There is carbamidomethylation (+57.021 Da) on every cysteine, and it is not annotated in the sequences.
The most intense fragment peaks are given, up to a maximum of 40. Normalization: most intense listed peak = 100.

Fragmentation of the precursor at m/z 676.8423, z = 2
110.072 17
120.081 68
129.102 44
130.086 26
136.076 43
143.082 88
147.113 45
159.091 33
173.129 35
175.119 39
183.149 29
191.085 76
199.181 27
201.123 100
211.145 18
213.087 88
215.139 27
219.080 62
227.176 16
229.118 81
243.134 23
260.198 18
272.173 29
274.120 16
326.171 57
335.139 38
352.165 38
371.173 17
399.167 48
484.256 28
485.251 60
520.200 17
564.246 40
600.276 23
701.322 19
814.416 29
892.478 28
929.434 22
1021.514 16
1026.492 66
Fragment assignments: y1 (147.113), y2 (260.198), y7 (892.478), y8 (1021.514), b2 (219.080), y1-H2O (129.102), y1-NH3 (130.086), a2 (191.085), internal-ENFE (520.200), imm. F (120.081)
First choice: SMLENFEEIIK (near certain)
Mods: none | Calculated monoisotopic mass: 1351.6694 Da | Error: +0.5 ppm | Explained intensity: 25% | Bond coverage: 5 of 10 | Protein match: Mediator of RNA polymerase II transcription subunit 22 (LOC118262903, A0A2H1W0I3) | Protein positions: 26-36 | Species: Spodoptera frugiperda | Stretches of unproven order: S1-M2, N5-I9

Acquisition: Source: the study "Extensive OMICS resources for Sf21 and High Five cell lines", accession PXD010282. The study covers Spodoptera frugiperda and Trichoplusia ni. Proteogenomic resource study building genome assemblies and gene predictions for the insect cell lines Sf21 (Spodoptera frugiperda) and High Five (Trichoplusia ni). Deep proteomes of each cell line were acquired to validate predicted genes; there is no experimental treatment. Sample conditions: strain: Sf21; material: cells; extract: tryptic peptides, high pH reversed-phase prefractionated; method: MaxQuant Andromeda peak list, HCD FTMS. Protease: trypsin. Peaks come from MaxQuant's processed lists, in which most multiply charged fragments are given as 1+.